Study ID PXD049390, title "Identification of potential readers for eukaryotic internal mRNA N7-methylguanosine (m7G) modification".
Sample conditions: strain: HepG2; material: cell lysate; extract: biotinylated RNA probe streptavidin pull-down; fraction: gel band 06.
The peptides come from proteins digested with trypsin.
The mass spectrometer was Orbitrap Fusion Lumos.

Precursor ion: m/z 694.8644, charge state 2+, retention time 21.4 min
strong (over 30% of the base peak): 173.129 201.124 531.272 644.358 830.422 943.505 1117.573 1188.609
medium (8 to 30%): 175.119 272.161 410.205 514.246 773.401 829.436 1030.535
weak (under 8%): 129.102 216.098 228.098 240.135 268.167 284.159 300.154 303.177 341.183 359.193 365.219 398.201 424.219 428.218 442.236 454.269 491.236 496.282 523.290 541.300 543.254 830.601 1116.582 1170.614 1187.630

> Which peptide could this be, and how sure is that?
1. TVASSLGQ(deam)IPMQR (0.99)

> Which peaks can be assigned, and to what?
173.13 -> a2; 175.12 -> y1; 201.12 -> b2; 272.16 -> b3; 300.15 -> int(LGQ(deam)); 303.18 -> y2; 341.18 -> b4-18; 359.19 -> b4; 428.22 -> b5-18; 514.25 -> y4-17; 531.27 -> y4; 541.30 -> b6-18; 644.36 -> y5; 773.40 -> y6; 830.42 -> y7; 943.51 -> y8; 1030.54 -> y9; 1117.57 -> y10; 1188.61 -> y11